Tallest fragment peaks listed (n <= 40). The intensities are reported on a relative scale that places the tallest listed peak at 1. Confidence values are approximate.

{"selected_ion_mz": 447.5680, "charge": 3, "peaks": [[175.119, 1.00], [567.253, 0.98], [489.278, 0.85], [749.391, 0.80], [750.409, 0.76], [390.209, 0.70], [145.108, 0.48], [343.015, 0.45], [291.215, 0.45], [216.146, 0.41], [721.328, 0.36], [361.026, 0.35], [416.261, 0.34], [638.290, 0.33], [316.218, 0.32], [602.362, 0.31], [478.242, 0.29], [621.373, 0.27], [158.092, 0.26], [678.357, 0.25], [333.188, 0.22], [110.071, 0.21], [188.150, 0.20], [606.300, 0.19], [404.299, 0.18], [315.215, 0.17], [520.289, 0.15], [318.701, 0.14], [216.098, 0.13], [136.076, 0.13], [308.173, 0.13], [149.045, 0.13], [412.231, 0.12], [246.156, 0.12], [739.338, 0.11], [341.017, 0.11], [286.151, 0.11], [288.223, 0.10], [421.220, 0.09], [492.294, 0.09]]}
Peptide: (+144.10)-YSGDATLVSQR, 99%
Formula: C54[13C]3H93N16[15N]O20 | Monoisotopic mass: 1339.6854 Da | Error: -2.4 ppm | Matched intensity: 46% | Bond coverage: 7 of 10 | Protein: Outer dynein arm-docking complex subunit 3 (ODAD3, Q8BSN3)
Matched peaks: y1 (175.119), y3 (390.209), y4 (489.278), y5 (602.362), b1 (308.173), b4 (567.253), b5 (638.290), b6 (739.338), y1-NH3 (158.092), y2-NH3 (286.151), b6-H2O (721.328), SQ internal (216.098), imm Y (136.076), intact tag (145.108)

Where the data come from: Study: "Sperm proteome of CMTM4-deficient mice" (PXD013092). The origin of the sample is Mus musculus. Sample conditions: material: sperm; itraq mix: Cmtm4 knockout and wild type. The protease used was trypsin. Measured on Q Exactive.